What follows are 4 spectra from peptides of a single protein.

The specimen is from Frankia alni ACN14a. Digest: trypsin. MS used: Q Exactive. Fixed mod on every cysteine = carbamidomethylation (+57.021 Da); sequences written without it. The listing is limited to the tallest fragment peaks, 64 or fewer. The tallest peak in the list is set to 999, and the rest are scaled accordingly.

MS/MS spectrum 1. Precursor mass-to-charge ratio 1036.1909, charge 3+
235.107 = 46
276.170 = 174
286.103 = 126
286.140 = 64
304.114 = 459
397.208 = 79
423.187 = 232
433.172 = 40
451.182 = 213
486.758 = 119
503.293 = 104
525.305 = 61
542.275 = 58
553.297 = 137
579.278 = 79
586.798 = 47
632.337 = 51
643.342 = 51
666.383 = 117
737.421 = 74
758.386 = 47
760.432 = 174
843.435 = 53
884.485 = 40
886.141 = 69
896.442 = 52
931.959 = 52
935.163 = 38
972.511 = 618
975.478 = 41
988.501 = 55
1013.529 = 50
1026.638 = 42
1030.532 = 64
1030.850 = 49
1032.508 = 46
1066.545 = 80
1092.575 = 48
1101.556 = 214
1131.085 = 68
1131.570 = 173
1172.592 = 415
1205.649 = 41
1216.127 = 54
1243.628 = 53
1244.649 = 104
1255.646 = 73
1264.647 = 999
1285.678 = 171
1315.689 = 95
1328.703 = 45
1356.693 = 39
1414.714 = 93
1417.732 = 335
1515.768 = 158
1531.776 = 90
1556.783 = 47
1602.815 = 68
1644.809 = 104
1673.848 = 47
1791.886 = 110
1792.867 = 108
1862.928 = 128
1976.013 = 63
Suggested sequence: TSDFKPGLEGVIAFETEIAEPDKEGSALR
Conf.: very strong, 99%
Alternative assignments: none
Ion assignments:
- int. FK, 276.17
- b_3-H2O, 286.10
- int. EGV, 286.14
- b_3, 304.11
- int. PGLE, 397.21
- a_4, 423.19
- b_4-H2O, 433.17
- b_4, 451.18
- y_9²⁺, 486.76
- y_5, 503.29
- y_10-H2O²⁺, 542.28
- int. PGLEGV, 553.30
- b_5, 579.28
- y_11²⁺, 586.80
- y_6, 632.34
- y_12²⁺, 643.34
- y_14²⁺, 758.39
- y_7, 760.43
- y_16²⁺, 896.44
- y_17²⁺, 931.96
- y_9, 972.51
- b_9, 975.48
- y_18²⁺, 988.50
- b_10, 1032.51
- y_20²⁺, 1066.55
- y_10, 1101.56
- b_11, 1131.57
- y_11, 1172.59
- y_23²⁺, 1216.13
- b_12, 1244.65
- y_24-H2O²⁺, 1255.65
- y_24²⁺, 1264.65
- y_12, 1285.68
- b_13, 1315.69
- y_25²⁺, 1328.70
- y_13, 1414.71
- y_14, 1515.77
- y_15, 1644.81
- y_16, 1791.89
- y_17, 1862.93
- y_18, 1976.01

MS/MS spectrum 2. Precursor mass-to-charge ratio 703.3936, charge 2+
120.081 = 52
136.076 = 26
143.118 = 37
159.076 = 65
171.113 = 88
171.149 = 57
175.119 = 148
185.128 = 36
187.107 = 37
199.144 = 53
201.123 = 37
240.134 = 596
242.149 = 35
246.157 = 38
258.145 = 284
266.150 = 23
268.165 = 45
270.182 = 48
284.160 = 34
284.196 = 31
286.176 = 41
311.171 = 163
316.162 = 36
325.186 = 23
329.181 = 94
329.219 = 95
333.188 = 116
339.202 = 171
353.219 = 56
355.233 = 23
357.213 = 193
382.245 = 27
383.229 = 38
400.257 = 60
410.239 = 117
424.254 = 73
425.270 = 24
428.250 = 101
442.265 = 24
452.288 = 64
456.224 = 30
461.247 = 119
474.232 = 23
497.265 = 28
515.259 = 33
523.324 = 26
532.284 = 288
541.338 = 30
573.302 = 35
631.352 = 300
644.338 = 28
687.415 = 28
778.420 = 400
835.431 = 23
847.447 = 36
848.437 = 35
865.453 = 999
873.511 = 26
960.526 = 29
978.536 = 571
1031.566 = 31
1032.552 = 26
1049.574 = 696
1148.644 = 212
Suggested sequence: ASVVALSFVAQSAR
Conf.: very strong, 99%
Alternative assignments: none
Ion assignments:
- immonium F, 120.08
- int. VA-CO, 143.12
- b_2, 159.08
- int. VA, 171.11
- int. VV-CO, 171.15
- y_1, 175.12
- int. AL, 185.13
- int. SV, 187.11
- int. VV, 199.14
- int. LS, 201.12
- b_3-H2O, 240.13
- y_2, 246.16
- b_3, 258.15
- int. SVV-H2O, 268.17
- int. VVA, 270.18
- int. VAL, 284.20
- int. SVV, 286.18
- y_3-NH3, 316.16
- a_4, 329.22
- y_3, 333.19
- b_4-H2O, 339.20
- b_4, 357.21
- a_5, 400.26
- b_5-H2O, 410.24
- b_5, 428.25
- y_4, 461.25
- y_5-NH3, 515.26
- b_6-H2O, 523.32
- y_5, 532.28
- b_6, 541.34
- y_6, 631.35
- y_7, 778.42
- y_8-H2O, 847.45
- y_8, 865.45
- y_9-H2O, 960.53
- y_9, 978.54
- y_10-H2O, 1031.57
- y_10-NH3, 1032.55
- y_10, 1049.57
- y_11, 1148.64

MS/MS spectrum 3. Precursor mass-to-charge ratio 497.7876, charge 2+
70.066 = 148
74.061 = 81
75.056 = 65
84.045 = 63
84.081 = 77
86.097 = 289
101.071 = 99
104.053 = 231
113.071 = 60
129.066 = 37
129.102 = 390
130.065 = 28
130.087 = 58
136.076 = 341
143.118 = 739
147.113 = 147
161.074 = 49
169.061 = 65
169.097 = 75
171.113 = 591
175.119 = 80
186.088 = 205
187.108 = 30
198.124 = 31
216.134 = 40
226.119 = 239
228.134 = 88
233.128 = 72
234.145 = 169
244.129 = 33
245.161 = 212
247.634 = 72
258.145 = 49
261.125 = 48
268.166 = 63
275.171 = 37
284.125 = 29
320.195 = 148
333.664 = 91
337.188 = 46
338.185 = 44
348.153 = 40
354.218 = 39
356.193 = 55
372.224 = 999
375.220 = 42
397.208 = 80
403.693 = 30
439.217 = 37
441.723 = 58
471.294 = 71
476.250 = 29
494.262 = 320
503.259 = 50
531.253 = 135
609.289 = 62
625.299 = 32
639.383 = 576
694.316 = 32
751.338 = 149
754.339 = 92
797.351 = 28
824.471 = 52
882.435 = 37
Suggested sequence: GLGQPAVPQK
Conf.: very strong, 99%
Alternative assignments: none
Ion assignments:
- immonium P, 70.07
- immonium Q-NH3, 84.05
- immonium K-NH3, 84.08
- immonium L/I, 86.10
- immonium Q, 101.07
- y_1-H2O, 129.10
- y_1-NH3, 130.09
- a_2, 143.12
- y_1, 147.11
- int. PA, 169.10
- b_2, 171.11
- int. GQ, 186.09
- int. QP-CO, 198.12
- int. QP, 226.12
- b_3, 228.13
- y_2-NH3, 258.15
- int. PAV, 268.17
- y_2, 275.17
- y_6²⁺, 320.20
- b_4-H2O, 338.19
- b_4, 356.19
- y_3, 372.22
- y_4, 471.29
- y_6, 639.38
- y_8, 824.47
Another precursor seems to contribute: TSRGEYGMDPYSK (3+, m/z 497.56): y_2 234.15, y_3 397.21, y_4 494.26, b_5 531.25, y_5 609.29, b_6 694.32, b_7 751.34, y_7 797.35

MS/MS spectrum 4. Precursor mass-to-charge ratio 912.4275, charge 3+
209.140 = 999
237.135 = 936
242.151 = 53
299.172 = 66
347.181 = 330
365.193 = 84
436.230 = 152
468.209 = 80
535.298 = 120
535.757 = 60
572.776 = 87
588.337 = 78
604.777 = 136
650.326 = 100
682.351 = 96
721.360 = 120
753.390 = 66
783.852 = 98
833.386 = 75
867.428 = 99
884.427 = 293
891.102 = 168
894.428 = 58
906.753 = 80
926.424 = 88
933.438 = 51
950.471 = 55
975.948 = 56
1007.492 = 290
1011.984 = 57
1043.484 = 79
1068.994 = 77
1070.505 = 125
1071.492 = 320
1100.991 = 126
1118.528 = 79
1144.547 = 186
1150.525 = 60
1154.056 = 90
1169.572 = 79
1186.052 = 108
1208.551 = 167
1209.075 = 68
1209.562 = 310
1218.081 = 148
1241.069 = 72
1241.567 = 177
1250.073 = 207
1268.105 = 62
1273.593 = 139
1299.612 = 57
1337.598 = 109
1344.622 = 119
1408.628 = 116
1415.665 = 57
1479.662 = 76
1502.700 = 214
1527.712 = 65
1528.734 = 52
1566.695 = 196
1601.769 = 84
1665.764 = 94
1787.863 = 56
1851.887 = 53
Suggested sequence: HVQAVDAYWVSAAEHGM[Oxidation]NASTFTAR
Conf.: very strong, 99%
Alternative assignments: none
Ion assignments:
- a_2, 209.14
- b_2, 237.14
- int. VQA, 299.17
- b_3-H2O, 347.18
- b_3, 365.19
- b_4, 436.23
- b_5, 535.30
- b_9²⁺, 535.76
- y_11-CH4SO²⁺, 572.78
- y_11²⁺, 604.78
- b_6, 650.33
- y_6, 682.35
- b_7, 721.36
- y_7, 753.39
- y_15²⁺, 783.85
- y_16²⁺, 833.39
- y_8, 867.43
- b_8, 884.43
- y_17-CH4SO²⁺, 894.43
- p-NH3³⁺, 906.75
- y_17²⁺, 926.42
- y_9-CH4SO, 950.47
- y_10-CH4SO, 1007.49
- y_19²⁺, 1043.48
- y_20-CH4SO²⁺, 1068.99
- b_9, 1070.51
- y_10, 1071.49
- y_20²⁺, 1100.99
- y_21-CH4SO²⁺, 1118.53
- y_11-CH4SO, 1144.55
- y_21²⁺, 1150.53
- b_10, 1169.57
- y_22²⁺, 1186.05
- y_11, 1208.55
- y_23-H2O²⁺, 1241.07
- y_23-NH3²⁺, 1241.57
- y_23²⁺, 1250.07
- y_12-CH4SO, 1273.59
- y_24²⁺, 1299.61
- y_12, 1337.60
- y_13-CH4SO, 1344.62
- y_13, 1408.63
- y_14-CH4SO, 1415.67
- y_14, 1479.66
- y_15-CH4SO, 1502.70
- b_14, 1527.71
- y_15, 1566.70
- y_16-CH4SO, 1601.77
- y_16, 1665.76

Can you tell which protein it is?
Putative citrate synthase 2 (FRAAL0109, Q0RUF1).

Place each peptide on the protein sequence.
TSDFKPGLEGVIAFETEIAEPDKEGSALR (5-33), ASVVALSFVAQSAR (114-127), GLGQPAVPQK (128-137), HVQAVDAYWVSAAEHGMNASTFTAR (161-185).

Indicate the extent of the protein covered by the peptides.
Coverage: 78 of 369 residues, 21%.